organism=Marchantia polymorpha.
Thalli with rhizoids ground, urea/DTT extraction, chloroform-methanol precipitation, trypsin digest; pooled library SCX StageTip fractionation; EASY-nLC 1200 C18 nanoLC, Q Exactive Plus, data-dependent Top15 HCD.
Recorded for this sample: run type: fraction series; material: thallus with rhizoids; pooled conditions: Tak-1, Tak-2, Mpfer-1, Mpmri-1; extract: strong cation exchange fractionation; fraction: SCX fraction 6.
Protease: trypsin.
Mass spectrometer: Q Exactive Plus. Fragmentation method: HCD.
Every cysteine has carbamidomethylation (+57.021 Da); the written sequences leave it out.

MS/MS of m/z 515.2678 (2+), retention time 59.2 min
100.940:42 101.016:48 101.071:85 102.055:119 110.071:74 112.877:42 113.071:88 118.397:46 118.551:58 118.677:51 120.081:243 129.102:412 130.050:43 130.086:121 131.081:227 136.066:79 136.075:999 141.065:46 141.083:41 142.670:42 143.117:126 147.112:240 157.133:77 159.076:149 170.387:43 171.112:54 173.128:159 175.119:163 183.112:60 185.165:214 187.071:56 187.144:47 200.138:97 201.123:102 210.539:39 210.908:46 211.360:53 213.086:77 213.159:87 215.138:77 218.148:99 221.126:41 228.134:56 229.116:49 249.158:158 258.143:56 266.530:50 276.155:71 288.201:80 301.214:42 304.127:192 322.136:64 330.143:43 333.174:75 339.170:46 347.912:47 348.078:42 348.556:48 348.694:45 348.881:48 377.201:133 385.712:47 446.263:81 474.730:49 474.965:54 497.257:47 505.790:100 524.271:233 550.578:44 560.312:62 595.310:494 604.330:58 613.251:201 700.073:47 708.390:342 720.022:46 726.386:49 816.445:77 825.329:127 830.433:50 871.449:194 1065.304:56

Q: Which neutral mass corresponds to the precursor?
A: (m/z − 1.00728) × 2 = 1028.521 Da.

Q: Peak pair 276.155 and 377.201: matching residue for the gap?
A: For a gap of 101.046, the match is threonine (T), with residue mass 101.048.

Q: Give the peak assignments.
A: Imm-E 102.055, Imm-F 120.081, y1-H2O 129.102, y1-NH3 130.086, a2 131.081, Imm-Y 136.075, b2-H2O 141.065, y1 147.112, b2 159.076, y2-H2O 258.143, y2 276.155, b3-H2O 304.127, b3 322.136, y3 377.201, y4 524.271, y5 595.310, y6 708.390, y7 871.449

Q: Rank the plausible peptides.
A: GTYLAFTEK - 99%